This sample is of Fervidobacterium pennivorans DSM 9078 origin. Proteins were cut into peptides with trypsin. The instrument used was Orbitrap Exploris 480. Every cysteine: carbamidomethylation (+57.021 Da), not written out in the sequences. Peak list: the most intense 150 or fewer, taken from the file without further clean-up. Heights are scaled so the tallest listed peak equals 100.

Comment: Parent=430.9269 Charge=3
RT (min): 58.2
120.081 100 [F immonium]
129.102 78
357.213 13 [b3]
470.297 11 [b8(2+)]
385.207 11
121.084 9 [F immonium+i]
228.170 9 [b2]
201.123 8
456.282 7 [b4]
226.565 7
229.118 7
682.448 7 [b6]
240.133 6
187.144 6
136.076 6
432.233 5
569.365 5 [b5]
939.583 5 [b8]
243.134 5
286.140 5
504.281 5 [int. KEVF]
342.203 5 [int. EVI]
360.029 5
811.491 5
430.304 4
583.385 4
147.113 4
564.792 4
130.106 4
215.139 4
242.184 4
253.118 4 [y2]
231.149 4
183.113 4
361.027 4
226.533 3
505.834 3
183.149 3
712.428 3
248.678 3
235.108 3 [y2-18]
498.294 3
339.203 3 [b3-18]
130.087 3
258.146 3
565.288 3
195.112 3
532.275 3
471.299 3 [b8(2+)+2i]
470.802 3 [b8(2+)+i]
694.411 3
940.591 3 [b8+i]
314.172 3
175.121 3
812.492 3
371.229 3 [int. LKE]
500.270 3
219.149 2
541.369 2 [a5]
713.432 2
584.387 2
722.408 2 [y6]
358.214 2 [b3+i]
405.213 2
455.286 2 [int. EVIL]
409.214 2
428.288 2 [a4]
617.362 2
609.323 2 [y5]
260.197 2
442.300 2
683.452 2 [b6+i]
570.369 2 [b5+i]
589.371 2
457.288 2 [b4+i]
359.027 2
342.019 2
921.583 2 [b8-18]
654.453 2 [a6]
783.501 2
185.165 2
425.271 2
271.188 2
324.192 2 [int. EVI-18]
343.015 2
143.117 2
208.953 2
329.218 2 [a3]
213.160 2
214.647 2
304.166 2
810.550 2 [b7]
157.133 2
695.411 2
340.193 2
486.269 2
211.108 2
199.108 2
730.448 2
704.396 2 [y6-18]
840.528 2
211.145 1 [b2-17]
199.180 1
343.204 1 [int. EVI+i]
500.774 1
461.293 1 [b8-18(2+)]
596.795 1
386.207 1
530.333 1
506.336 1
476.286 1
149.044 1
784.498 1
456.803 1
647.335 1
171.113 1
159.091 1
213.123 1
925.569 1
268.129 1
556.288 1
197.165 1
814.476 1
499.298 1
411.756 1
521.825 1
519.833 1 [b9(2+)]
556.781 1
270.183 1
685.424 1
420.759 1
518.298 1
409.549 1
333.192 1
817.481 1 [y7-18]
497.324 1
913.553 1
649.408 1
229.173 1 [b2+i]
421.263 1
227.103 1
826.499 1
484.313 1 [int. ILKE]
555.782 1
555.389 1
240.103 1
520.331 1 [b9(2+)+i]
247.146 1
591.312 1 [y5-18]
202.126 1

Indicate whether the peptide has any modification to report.
No, there is none to report.

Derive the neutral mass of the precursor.
Multiplying (m/z − 1.00728) by 3 gives a neutral mass of 1289.759 Da.

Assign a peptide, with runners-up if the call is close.
#1 VKEVILKEVFS (confidence 99%)